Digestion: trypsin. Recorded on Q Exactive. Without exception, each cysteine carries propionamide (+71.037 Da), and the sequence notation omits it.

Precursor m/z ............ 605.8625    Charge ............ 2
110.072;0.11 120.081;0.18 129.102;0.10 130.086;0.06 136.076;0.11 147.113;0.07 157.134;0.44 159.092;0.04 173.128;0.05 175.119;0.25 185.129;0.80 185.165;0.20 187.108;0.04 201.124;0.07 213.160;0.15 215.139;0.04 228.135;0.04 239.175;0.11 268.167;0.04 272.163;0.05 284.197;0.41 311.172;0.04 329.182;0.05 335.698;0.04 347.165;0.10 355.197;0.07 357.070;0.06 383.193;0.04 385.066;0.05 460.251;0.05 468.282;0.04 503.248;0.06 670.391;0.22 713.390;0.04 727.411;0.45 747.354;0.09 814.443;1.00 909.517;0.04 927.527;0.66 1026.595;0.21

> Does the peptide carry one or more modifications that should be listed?
No, nothing to report.

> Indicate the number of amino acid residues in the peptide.
It has 12 residues.

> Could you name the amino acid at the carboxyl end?
R, that is, arginine.

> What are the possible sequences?
ALVLSGPLLGDR (confidence 99%)

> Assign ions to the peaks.
157.13: a2, 173.13: int. LS-CO, 175.12: y1, 185.13: b2, 185.17: int. LV-CO, 201.12: int. LS, 213.16: int. LV, 268.17: int. GPL, 284.20: b3, 335.70: y6++, 347.17: y3, 355.20: int. LSGP, 460.25: y4, 670.39: y6, 727.41: y7, 814.44: y8, 909.52: y9-H2O, 927.53: y9, 1026.60: y10

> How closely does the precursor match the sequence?
Taking 605.8613 as the calculated m/z, the error equals +1.9 ppm.

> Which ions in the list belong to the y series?
y1, y3, y4, y6, y7, y8, y9 and y10.

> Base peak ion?
The ion at m/z 814.443 is y8, corresponding to the last 8 residues (SGPLLGDR), charge 1+.